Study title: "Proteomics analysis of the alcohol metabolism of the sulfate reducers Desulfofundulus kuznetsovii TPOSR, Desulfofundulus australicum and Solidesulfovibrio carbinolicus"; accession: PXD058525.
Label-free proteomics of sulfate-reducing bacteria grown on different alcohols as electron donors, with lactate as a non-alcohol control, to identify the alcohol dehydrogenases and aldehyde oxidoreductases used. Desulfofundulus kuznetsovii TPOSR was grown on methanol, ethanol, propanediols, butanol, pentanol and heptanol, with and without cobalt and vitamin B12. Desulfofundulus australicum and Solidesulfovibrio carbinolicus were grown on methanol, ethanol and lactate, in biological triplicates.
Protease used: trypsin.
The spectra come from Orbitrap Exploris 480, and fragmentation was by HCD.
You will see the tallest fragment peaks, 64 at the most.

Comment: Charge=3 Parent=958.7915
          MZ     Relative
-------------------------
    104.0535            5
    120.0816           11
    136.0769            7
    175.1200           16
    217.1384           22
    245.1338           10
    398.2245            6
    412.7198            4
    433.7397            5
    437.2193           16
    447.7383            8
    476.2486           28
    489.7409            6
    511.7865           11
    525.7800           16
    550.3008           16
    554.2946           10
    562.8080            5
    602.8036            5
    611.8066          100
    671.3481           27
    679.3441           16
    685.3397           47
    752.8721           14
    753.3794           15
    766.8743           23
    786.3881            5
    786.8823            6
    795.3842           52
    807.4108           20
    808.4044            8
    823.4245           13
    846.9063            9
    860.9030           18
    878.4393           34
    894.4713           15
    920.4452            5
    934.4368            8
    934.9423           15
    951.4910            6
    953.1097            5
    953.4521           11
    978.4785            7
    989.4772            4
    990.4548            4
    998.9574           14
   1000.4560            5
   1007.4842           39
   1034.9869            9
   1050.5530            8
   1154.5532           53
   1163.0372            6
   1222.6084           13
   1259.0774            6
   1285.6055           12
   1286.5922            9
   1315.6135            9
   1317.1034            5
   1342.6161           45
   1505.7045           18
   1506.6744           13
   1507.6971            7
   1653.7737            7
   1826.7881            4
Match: MIIGRDHAGVGDFYGMFEAQEIFDR (99%)
Modifications: none; Formula: C128H188N34O38S2; Calculated monoisotopic mass: 2873.3265 Da; Mass error: +9.1 ppm; Intensity explained: 81%; Cleavages seen: 19 of 24; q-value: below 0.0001; Protein: sulfate adenylyltransferase (sat, A0A4P6HMC6); Protein positions: 303-327; Neutral mass: 2873.353 Da
Annotated peaks: 611.8066 b12^2 | 1154.5532 y9 | 795.3842 b15^2 | 685.3397 b13^2 | 1342.6161 y11 | 1007.4842 y8 | 878.4393 y7 | 476.2486 b9^2 | 766.8743 b14^2 | 217.1384 a2 | 807.4108 y6 | 860.9030 b16^2 | 1505.7045 y12 | 437.2193 y3 | 525.7800 b10^2 | 679.3441 y5 | 550.3008 y4 | 175.1200 y1 | 934.9423 b17^2 M+1 | 894.4713 b8 | 998.9574 b18^2 | 823.4245 b7 | 1222.6084 b12 | 1285.6055 y10 | 120.0816 F immonium | 953.4521 parent-NH3^3 M+1 | 245.1338 b2 | 554.2946 b11^2 | 1315.6135 y23^2 | 1050.5530 b10 | 447.7383 b8^2 | 934.4368 b17^2 | 136.0769 Y immonium | 951.4910 b9 | 1259.0774 y22^2 | 1163.0372 b21^2 | 786.8823 b15-NH3^2 | 953.1097 parent-NH3^3 | 602.8036 b12-H2O^2 | 786.3881 b15-H2O^2 | 104.0535 M immonium | 990.4548 y8-NH3 | 989.4772 y8-H2O